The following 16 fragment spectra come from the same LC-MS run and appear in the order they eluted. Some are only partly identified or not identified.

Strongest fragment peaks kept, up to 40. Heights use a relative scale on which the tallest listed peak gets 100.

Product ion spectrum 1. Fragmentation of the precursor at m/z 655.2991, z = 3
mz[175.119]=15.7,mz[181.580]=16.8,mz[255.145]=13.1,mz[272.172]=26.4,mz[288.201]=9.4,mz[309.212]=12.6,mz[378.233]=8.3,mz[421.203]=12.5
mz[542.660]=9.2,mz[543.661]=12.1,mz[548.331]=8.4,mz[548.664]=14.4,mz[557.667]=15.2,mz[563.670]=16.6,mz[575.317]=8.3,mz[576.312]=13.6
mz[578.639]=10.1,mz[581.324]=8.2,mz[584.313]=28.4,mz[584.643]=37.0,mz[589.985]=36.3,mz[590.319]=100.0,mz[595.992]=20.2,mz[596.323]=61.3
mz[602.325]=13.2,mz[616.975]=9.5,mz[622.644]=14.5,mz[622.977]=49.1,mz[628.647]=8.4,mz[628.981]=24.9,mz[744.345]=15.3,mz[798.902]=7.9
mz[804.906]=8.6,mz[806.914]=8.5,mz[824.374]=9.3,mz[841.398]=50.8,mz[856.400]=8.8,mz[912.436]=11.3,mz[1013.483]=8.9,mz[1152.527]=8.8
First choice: (+304.21)-RRS(+79.97)S(+79.97)TAPPTC(+57.02)NPR 90%; (+304.21)-RRSS(+79.97)T(+79.97)APPTC(+57.02)NPR 5%
Too few site-determining ions to place the modification firmly.
Monoisotopic mass: 1962.8821 Da
Interpreted peaks (best match): [(175.119, "y1"), (255.145, "y2-NH3"), (272.172, "y2"), (309.212, "b2++"), (421.203, "y7++"), (622.644, "precursor-H3PO4+++"), (744.345, "y6"), (824.374, "y7-NH3"), (841.398, "y7"), (912.436, "y8"), (1013.483, "y9")]

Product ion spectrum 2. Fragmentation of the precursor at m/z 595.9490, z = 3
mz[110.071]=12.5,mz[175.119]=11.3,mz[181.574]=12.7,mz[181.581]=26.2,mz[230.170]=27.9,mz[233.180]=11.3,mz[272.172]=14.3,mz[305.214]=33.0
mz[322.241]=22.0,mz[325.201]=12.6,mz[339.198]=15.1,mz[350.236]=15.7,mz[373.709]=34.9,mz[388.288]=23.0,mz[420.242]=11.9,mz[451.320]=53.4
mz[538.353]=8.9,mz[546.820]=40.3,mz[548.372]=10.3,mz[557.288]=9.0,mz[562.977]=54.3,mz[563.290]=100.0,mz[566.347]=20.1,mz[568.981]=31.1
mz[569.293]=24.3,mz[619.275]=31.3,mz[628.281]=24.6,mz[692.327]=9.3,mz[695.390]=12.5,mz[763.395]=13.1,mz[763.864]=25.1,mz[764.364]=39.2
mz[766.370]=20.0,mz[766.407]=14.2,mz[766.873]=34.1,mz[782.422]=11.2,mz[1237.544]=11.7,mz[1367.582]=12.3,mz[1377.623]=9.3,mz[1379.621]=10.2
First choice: (+304.21)-RSES(+79.97)C(+57.02)SEDK(+304.21) 95%
Monoisotopic mass: 1784.8261 Da
Interpreted peaks: [(305.214, "intact tag"), (339.198, "b3++"), (373.709, "b4-H3PO4++"), (451.320, "y1"), (563.290, "precursor-H3PO4+++"), (566.347, "y2"), (619.275, "b8-H3PO4++"), (695.390, "y3"), (782.422, "y4"), (1237.544, "b8-H3PO4")]

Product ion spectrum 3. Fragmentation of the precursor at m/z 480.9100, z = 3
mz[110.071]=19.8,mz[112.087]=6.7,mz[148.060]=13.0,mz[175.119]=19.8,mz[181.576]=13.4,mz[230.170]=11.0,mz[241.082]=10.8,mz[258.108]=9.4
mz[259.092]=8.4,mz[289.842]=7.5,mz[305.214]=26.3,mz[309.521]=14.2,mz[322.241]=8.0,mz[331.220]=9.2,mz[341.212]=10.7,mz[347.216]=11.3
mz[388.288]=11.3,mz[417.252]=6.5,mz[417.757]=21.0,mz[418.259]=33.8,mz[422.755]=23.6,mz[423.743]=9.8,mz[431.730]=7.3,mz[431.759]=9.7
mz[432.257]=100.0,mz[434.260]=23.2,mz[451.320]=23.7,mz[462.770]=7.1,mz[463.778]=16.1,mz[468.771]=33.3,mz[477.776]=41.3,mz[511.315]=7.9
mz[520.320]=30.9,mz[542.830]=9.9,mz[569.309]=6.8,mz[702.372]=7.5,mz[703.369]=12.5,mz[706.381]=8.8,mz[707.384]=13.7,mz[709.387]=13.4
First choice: (+304.21)-SLRHS(+79.97)SIQE 85%; (+304.21)-SLRHSS(+79.97)IQE 5%; (+304.21)-S(+79.97)LRHSSIQE 5%
Too few site-determining ions to place the modification firmly.
Monoisotopic mass: 1439.7094 Da
Interpreted peaks (best match): [(110.071, "imm(H)"), (112.087, "imm(R-NH3)"), (148.060, "y1"), (258.108, "y2-H2O"), (259.092, "y2-NH3"), (305.214, "intact tag"), (331.220, "b3++"), (434.260, "b5-H3PO4++"), (477.776, "b6-H3PO4++")]

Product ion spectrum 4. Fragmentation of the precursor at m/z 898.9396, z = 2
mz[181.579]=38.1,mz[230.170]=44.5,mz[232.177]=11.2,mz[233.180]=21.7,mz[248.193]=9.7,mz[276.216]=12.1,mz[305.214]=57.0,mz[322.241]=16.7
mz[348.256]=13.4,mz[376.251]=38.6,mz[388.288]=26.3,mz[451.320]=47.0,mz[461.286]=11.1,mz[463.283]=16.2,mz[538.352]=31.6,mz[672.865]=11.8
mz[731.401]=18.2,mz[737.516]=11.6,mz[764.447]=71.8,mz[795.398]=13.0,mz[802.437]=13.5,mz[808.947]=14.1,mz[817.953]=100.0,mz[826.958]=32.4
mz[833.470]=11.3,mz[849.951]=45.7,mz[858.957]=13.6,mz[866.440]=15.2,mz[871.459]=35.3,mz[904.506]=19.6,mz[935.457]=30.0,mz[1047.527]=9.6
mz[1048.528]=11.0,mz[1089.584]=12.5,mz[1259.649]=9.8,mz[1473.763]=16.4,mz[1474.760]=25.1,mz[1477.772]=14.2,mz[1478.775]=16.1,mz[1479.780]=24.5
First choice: (+304.21)-ASM(+15.99)GQAS(+79.97)PESK(+304.21) 99%
Monoisotopic mass: 1795.8673 Da
Interpreted peaks: [(305.214, "intact tag"), (348.256, "a1"), (376.251, "b1"), (451.320, "y1"), (463.283, "b2"), (538.352, "y2"), (731.401, "b5-CH4SO"), (764.447, "y4"), (795.398, "b5"), (802.437, "b6-CH4SO"), (833.470, "y5-H3PO4"), (849.951, "precursor-H3PO4++"), (866.440, "b6"), (904.506, "y6-H3PO4"), (935.457, "b7-H3PO4"), (1089.584, "y8-H3PO4")]

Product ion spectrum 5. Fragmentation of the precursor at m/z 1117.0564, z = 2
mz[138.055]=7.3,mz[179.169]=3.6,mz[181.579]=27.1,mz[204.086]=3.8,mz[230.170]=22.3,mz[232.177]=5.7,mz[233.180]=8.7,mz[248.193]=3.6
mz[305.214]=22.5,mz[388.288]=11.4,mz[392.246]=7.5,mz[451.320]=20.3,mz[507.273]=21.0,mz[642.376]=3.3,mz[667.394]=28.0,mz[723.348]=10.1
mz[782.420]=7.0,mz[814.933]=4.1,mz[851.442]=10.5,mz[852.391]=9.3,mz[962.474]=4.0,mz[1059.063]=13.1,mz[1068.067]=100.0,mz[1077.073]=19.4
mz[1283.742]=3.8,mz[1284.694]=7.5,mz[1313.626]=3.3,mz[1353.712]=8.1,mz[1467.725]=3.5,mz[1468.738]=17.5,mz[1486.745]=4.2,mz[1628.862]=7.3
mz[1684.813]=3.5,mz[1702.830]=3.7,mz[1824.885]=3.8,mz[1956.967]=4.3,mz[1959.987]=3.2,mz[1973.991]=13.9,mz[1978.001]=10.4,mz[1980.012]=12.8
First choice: (+304.21)-SDSEEK(+304.21)S(+79.97)DSEK(+304.21) 99%
Monoisotopic mass: 2232.0980 Da
Interpreted peaks: [(305.214, "intact tag"), (392.246, "b1"), (451.320, "y1"), (507.273, "b2"), (642.376, "y6-H3PO4++"), (667.394, "y3"), (723.348, "b4"), (782.420, "y4"), (814.933, "y9-H3PO4++"), (851.442, "y5-H3PO4"), (852.391, "b5"), (1068.067, "precursor-H3PO4++"), (1283.742, "y6-H3PO4"), (1284.694, "b6"), (1353.712, "b7-H3PO4"), (1468.738, "b8-H3PO4"), (1628.862, "y9-H3PO4"), (1684.813, "b10-H3PO4")]

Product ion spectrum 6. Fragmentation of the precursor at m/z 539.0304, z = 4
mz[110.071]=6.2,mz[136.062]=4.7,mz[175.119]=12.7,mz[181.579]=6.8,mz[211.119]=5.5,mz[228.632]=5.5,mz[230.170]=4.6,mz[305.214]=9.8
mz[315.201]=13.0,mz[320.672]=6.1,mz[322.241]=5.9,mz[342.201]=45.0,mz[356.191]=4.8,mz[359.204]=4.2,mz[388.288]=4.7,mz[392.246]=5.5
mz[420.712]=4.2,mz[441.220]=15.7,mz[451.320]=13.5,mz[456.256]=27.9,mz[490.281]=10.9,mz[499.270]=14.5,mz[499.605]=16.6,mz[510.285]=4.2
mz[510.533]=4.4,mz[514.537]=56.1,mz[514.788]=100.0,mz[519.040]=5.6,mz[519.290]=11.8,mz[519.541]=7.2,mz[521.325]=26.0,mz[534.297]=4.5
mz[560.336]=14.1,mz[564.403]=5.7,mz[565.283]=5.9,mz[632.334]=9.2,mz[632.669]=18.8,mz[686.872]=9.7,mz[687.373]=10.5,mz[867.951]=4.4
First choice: (+304.21)-SVS(+79.97)PLRSETEARPPSR 85%
Monoisotopic mass: 2152.0962 Da
Interpreted peaks: [(175.119, "y1"), (228.632, "y4++"), (305.214, "intact tag"), (342.201, "y6++"), (359.204, "y3"), (392.246, "b1"), (441.220, "y15++++"), (456.256, "y4"), (499.270, "y13+++"), (499.605, "y13+++ 13C"), (514.537, "precursor-H3PO4++++"), (514.788, "precursor-H3PO4++++ 13C"), (560.336, "b3-H3PO4"), (565.283, "y10++"), (686.872, "b10-H3PO4++"), (687.373, "b10-H3PO4++ 13C")]

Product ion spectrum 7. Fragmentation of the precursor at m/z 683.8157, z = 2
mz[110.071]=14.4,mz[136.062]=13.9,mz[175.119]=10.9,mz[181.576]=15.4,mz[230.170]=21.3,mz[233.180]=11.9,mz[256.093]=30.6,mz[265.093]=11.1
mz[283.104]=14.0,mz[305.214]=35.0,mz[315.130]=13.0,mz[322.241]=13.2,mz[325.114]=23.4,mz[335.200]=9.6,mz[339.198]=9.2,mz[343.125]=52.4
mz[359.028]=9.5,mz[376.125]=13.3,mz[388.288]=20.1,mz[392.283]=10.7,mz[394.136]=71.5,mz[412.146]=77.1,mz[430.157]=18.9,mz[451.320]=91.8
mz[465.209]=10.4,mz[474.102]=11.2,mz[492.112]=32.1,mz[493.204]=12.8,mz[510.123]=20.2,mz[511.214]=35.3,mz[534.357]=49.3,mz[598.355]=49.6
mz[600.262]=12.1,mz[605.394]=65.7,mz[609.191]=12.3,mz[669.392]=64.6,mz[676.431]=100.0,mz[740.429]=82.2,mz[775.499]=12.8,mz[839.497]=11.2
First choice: (+42.01)-SGS(+79.97)SSVAAM(+15.99)K(+304.21) 75%; (+42.01)-S(+79.97)GSSSVAAM(+15.99)K(+304.21) 15%; (+42.01)-SGSS(+79.97)SVAAM(+15.99)K(+304.21) 5%
Too few site-determining ions to place the modification firmly.
Interpreted peaks (best match): [(256.093, "b3-H3PO4"), (305.214, "intact tag"), (343.125, "b4-H3PO4"), (430.157, "b5-H3PO4"), (451.320, "y1"), (510.123, "b5-H2O"), (534.357, "y2-CH4SO"), (598.355, "y2"), (600.262, "b7-H3PO4"), (605.394, "y3-CH4SO"), (609.191, "b6-H2O"), (669.392, "y3"), (676.431, "y4-CH4SO"), (740.429, "y4"), (775.499, "y5-CH4SO"), (839.497, "y5")]

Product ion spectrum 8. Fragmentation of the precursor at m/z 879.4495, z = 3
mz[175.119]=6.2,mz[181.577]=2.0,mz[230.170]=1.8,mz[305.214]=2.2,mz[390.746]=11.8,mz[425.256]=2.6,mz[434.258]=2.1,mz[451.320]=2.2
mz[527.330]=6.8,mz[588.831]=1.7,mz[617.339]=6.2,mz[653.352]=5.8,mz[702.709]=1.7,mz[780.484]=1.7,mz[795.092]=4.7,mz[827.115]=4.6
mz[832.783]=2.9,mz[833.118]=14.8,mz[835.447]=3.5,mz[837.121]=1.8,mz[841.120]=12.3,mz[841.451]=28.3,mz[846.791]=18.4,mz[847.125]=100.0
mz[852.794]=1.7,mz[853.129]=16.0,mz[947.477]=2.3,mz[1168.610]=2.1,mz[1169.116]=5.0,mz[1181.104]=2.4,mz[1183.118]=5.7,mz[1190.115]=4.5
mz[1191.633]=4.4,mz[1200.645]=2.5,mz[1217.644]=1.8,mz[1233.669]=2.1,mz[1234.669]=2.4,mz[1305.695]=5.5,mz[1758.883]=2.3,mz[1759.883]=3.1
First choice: (+304.21)-ESSREALVEPASES(+79.97)PRPALAR 85%
Monoisotopic mass: 2635.3291 Da
Interpreted peaks: [(175.119, "y1"), (305.214, "intact tag"), (390.746, "y7++"), (425.256, "y8-H3PO4++"), (434.258, "b1"), (527.330, "y5"), (588.831, "b8++"), (617.339, "y12-H3PO4++"), (653.352, "b9++"), (780.484, "y7"), (846.791, "precursor-H3PO4+++"), (947.477, "y8"), (1233.669, "y12-H3PO4"), (1234.669, "y12-H3PO4 13C"), (1305.695, "b9"), (1758.883, "b14-H3PO4"), (1759.883, "b14-H3PO4 13C")]

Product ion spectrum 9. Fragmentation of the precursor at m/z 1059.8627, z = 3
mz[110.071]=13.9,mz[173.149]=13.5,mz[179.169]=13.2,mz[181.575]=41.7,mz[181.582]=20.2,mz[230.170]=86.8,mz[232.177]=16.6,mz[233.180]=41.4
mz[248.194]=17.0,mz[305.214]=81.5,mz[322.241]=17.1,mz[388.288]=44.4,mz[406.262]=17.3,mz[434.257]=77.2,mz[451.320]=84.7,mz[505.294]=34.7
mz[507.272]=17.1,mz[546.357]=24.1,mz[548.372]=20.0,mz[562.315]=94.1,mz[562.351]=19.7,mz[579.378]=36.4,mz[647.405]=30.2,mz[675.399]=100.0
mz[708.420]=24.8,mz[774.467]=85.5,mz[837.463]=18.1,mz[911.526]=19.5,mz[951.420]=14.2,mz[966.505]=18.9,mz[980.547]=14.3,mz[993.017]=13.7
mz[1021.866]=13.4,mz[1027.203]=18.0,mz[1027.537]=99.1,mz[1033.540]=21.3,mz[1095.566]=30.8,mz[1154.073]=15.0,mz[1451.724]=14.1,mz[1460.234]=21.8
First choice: (+304.21)-EAGIVHS(+79.97)DAEK(+304.21)EQEEEEQK(+304.21) 99%
Monoisotopic mass: 3176.5696 Da
Interpreted peaks: [(110.071, "imm(H)"), (305.214, "intact tag"), (406.262, "a1"), (434.257, "b1"), (451.320, "y1"), (505.294, "b2"), (562.315, "b3"), (562.351, "y2-NH3"), (579.378, "y2"), (647.405, "a4"), (675.399, "b4"), (708.420, "y3"), (774.467, "b5"), (837.463, "y4"), (911.526, "b6"), (966.505, "y5"), (980.547, "b7-H3PO4"), (993.017, "y11++"), (1027.203, "precursor-H3PO4+++")]

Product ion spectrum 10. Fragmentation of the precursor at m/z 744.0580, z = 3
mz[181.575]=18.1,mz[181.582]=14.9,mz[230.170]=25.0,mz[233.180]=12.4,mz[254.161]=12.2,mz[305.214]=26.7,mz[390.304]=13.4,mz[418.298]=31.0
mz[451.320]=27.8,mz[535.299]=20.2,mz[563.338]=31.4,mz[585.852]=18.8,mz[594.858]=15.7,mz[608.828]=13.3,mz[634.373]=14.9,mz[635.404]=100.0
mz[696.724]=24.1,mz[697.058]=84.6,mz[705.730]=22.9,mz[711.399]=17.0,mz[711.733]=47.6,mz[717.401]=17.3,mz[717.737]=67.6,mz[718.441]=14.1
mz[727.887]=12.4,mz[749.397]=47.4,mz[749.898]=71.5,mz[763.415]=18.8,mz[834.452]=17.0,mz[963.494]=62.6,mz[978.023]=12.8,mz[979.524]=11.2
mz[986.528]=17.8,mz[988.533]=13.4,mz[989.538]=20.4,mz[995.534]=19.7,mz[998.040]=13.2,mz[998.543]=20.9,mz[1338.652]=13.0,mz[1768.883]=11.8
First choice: (+304.21)-LSEEAEPRPTT(+79.97)PSK(+304.21) 98%
Monoisotopic mass: 2229.1539 Da
Interpreted peaks: [(254.161, "int PR"), (305.214, "intact tag"), (390.304, "a1"), (418.298, "b1"), (451.320, "y1"), (608.828, "b8++"), (634.373, "b3"), (635.404, "y3"), (711.399, "precursor-H3PO4+++"), (718.441, "y4-H3PO4"), (749.397, "b11-H3PO4++"), (749.898, "b11-H3PO4++ 13C"), (763.415, "b4"), (834.452, "b5"), (963.494, "b6")]

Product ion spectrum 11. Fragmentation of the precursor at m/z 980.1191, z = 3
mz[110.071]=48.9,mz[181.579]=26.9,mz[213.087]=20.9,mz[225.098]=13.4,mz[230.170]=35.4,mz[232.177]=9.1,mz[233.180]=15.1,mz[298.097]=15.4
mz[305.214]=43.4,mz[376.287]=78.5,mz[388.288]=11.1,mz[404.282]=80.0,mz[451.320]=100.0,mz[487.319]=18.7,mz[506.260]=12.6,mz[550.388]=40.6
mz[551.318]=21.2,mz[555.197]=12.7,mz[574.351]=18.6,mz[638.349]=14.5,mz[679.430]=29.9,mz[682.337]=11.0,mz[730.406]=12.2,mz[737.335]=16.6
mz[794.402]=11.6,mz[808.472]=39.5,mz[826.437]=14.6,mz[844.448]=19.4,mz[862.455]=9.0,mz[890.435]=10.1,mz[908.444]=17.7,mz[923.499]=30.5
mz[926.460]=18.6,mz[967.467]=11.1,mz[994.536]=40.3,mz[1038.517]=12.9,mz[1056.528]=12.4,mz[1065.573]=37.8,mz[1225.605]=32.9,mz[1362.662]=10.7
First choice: (+304.21)-VM(+15.99)SSSNPDLTGS(+79.97)HC(+57.02)AADEEVK(+304.21) 30%; (+304.21)-VM(+15.99)SSS(+79.97)NPDLTGSHC(+57.02)AADEEVK(+304.21) 25%; (+304.21)-VM(+15.99)SSSNPDLT(+79.97)GSHC(+57.02)AADEEVK(+304.21) 20%; (+304.21)-VM(+15.99)SS(+79.97)SNPDLTGSHC(+57.02)AADEEVK(+304.21) 20%
Too few site-determining ions to place the modification firmly.
Interpreted peaks (best match): [(110.071, "imm(H)"), (213.087, "int PD"), (298.097, "int HC(+57.02)"), (305.214, "intact tag"), (376.287, "a1"), (404.282, "b1"), (451.320, "y1"), (487.319, "b2-CH4SO"), (550.388, "y2"), (551.318, "b2"), (574.351, "b3-CH4SO"), (638.349, "b3"), (679.430, "y3"), (794.402, "b5-H2O"), (808.472, "y4"), (862.455, "b6-CH4SO"), (908.444, "b6-H2O"), (923.499, "y5"), (926.460, "b6"), (994.536, "y6"), (1065.573, "y7"), (1225.605, "y8"), (1362.662, "y9")]

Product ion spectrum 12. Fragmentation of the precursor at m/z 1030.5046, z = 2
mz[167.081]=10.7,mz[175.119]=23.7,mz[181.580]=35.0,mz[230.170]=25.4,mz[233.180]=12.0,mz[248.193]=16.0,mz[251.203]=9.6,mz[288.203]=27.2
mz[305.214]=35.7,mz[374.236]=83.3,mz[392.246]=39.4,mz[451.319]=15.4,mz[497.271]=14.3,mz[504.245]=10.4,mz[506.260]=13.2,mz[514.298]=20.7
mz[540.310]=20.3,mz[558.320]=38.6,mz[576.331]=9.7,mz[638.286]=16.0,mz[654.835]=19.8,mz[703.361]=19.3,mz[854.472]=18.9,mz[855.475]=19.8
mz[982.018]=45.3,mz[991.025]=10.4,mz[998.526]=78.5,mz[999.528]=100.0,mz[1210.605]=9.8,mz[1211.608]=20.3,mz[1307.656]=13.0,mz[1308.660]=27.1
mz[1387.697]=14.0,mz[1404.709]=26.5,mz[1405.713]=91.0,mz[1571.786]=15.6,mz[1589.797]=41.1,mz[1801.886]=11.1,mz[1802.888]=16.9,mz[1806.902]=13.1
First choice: (+304.21)-SPS(+79.97)PPPDGSPAATPEIR 55%; (+304.21)-S(+79.97)PSPPPDGSPAATPEIR 40%
Too few site-determining ions to place the modification firmly.
Interpreted peaks (best match): [(175.119, "y1"), (288.203, "y2"), (305.214, "intact tag"), (392.246, "b1"), (497.271, "y4-NH3"), (514.298, "y4"), (558.320, "b3-H3PO4"), (638.286, "b3-H2O"), (854.472, "y8"), (855.475, "y8 13C"), (998.526, "y10"), (1210.605, "y12"), (1307.656, "y13"), (1404.709, "y14")]

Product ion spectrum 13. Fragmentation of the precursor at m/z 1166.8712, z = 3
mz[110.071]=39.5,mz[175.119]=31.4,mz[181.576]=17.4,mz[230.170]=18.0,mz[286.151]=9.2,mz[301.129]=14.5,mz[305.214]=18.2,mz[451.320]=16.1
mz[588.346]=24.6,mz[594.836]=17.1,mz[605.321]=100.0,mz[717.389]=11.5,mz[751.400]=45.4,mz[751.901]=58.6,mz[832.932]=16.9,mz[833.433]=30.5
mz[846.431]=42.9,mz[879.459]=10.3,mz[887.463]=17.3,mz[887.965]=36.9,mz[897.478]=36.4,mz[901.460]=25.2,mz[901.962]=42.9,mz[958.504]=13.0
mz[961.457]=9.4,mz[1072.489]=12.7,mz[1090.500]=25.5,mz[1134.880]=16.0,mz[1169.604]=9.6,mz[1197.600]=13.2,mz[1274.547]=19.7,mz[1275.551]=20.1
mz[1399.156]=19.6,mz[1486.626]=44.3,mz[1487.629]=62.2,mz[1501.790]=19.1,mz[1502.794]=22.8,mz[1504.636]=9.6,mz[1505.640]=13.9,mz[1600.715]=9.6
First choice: (+304.21)-GQDPSRVTLQDYHLPDS(+79.97)DEDEETAIQR 90%
Monoisotopic mass: 3497.5909 Da
Interpreted peaks: [(110.071, "imm(H)"), (175.119, "y1"), (286.151, "y2-NH3"), (301.129, "int YH"), (305.214, "intact tag"), (588.346, "y5"), (605.321, "b3"), (717.389, "y6"), (751.400, "b11++"), (751.901, "b11++ 13C"), (832.932, "b12++"), (833.433, "b12++ 13C"), (846.431, "y7"), (901.460, "b13++"), (901.962, "b13++ 13C"), (961.457, "y8"), (1072.489, "y9-H2O"), (1090.500, "y9"), (1274.547, "y11-H3PO4"), (1275.551, "y11-H3PO4 13C"), (1486.626, "y13-H3PO4"), (1487.629, "y13-H3PO4 13C"), (1501.790, "b11"), (1502.794, "b11 13C")]

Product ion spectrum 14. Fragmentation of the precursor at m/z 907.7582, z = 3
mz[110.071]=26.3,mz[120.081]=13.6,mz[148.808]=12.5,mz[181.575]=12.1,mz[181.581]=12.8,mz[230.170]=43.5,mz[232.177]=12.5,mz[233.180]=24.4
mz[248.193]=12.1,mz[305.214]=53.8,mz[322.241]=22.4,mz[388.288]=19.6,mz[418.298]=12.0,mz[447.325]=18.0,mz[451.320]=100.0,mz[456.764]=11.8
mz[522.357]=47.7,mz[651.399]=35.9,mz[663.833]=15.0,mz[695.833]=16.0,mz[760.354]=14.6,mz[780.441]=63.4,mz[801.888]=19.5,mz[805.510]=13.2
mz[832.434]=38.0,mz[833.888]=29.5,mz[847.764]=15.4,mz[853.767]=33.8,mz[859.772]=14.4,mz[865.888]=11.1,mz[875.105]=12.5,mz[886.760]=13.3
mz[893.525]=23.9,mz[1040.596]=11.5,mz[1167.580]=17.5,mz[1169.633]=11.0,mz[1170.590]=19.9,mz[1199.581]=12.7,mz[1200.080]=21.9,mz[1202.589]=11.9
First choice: (+304.21)-M(+15.99)IREGSM(+15.99)S(+79.97)EDEFIEEAK(+304.21) 55%; (+304.21)-M(+15.99)IREGS(+79.97)M(+15.99)SEDEFIEEAK(+304.21) 35%
Too few site-determining ions to place the modification firmly.
Interpreted peaks (best match): [(120.081, "imm(F)"), (305.214, "intact tag"), (451.320, "y1"), (522.357, "y2"), (651.399, "y3"), (780.441, "y4"), (865.888, "b12-H3PO4++"), (875.105, "precursor-H3PO4+++"), (893.525, "y5"), (1040.596, "y6"), (1169.633, "y7")]

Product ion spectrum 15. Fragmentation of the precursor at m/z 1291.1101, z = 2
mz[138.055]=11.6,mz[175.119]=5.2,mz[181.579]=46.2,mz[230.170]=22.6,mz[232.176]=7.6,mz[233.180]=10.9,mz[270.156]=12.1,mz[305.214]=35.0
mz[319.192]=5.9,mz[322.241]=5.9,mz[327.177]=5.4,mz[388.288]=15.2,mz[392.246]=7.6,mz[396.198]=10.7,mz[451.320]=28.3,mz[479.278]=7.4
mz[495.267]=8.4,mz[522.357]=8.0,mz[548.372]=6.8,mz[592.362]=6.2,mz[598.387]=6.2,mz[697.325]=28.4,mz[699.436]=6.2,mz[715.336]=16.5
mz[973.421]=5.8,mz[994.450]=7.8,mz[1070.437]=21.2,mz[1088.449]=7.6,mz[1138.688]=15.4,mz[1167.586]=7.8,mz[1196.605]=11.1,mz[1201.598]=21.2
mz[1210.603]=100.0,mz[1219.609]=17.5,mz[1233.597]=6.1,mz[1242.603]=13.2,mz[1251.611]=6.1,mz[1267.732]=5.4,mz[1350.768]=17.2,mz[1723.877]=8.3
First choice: (+304.21)-SSLT(+79.97)GSETDNEDVYTFK(+304.21) 45%; (+304.21)-SSLTGS(+79.97)ETDNEDVYTFK(+304.21) 25%; (+304.21)-SSLTGSETDNEDVY(+79.97)TFK(+304.21) 10%; (+304.21)-SSLTGSET(+79.97)DNEDVYTFK(+304.21) 10%
Too few site-determining ions to place the modification firmly.
Interpreted peaks (best match): [(305.214, "intact tag"), (392.246, "b1"), (451.320, "y1"), (479.278, "b2"), (592.362, "b3"), (598.387, "y2"), (699.436, "y3")]

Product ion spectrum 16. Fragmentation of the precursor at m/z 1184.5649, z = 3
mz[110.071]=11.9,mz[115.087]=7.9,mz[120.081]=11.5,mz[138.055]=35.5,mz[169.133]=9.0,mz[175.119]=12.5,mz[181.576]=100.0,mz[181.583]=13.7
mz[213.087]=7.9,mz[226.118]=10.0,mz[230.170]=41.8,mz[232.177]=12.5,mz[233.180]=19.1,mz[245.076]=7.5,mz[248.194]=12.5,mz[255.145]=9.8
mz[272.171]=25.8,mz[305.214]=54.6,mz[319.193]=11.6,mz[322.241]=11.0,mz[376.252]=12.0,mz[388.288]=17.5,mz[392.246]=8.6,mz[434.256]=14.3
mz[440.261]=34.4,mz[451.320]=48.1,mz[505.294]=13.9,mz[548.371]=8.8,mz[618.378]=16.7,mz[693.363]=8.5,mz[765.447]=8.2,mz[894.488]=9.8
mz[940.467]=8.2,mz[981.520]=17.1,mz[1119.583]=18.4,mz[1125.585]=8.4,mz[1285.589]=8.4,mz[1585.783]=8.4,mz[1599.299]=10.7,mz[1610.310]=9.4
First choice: (+304.21)-AELFESPQEQQGALPVPGPSRS(+79.97)APS(+79.97)SPAPR 25%; (+304.21)-AELFESPQEQQGALPVPGPS(+79.97)RSAPS(+79.97)SPAPR 25%; (+304.21)-AELFESPQEQQGALPVPGPSRS(+79.97)APSS(+79.97)PAPR 10%; (+304.21)-AELFESPQEQQGALPVPGPS(+79.97)RSAPSS(+79.97)PAPR 10%
Too few site-determining ions to place the modification firmly.
Interpreted peaks (best match): [(120.081, "imm(F)"), (175.119, "y1"), (255.145, "y2-NH3"), (272.171, "y2"), (305.214, "intact tag"), (376.252, "b1"), (440.261, "y4"), (505.294, "b2"), (618.378, "b3"), (693.363, "y7-H3PO4"), (765.447, "b4"), (894.488, "b5"), (981.520, "b6")]

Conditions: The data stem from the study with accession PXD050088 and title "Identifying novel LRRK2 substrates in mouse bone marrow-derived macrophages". Sample from Mus musculus. The study asks how the Parkinson's disease-linked LRRK2 G2019S variant, and a kinase-dead D1994A mutant, change LRRK2 substrate phosphorylation in mouse bone marrow-derived macrophages after lysosomal damage. Wild-type and mutant macrophages, untreated or treated with LLOMe, were compared by TMTpro 16-plex proteomics and phosphoproteomics with four replicates per condition. The protease used was trypsin. MS instrument: Orbitrap Eclipse | fragmentation: HCD.